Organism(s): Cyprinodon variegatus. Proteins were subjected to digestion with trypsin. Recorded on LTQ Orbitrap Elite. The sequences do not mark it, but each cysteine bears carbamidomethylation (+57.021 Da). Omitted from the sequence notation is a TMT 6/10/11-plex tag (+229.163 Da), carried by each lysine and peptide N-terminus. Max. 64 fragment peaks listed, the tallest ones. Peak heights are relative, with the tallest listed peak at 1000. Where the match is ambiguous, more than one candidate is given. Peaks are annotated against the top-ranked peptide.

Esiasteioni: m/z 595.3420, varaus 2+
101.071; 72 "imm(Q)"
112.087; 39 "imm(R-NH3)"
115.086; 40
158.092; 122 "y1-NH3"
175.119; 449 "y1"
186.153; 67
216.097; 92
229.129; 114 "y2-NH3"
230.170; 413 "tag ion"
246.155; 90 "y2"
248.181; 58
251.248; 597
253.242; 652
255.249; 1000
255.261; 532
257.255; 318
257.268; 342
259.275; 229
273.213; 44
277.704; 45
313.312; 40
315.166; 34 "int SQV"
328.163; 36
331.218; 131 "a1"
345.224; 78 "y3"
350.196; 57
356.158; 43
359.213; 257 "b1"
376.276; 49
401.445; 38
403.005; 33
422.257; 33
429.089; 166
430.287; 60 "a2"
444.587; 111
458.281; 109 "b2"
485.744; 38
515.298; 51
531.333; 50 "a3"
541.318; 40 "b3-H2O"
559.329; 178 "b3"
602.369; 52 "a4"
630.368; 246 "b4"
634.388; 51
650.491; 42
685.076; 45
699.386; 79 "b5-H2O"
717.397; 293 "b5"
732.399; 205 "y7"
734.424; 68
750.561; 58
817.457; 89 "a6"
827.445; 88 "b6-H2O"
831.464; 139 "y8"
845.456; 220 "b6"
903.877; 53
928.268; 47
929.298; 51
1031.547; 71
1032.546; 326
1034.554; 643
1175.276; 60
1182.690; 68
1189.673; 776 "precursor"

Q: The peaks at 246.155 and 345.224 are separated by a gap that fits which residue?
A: The distance between the peaks is 99.069, which fits the residue mass of valine (V), 99.068.

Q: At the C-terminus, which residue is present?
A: Arginine [R].

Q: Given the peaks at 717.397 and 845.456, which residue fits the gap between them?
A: The match is glutamine (Q): gap 128.059, residue mass 128.059.

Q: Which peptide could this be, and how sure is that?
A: EVTASQVAR
How sure: confident, 99%
Also possible: none found

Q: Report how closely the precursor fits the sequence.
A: The error is +2.4 ppm, given a calculated m/z of 595.3405.

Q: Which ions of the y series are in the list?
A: y1, y2, y3, y7 and y8.

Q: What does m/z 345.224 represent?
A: Peak at m/z 345.224, assigned y3: the last 3 residues (VAR), charge 1+.

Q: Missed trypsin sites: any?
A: It has none.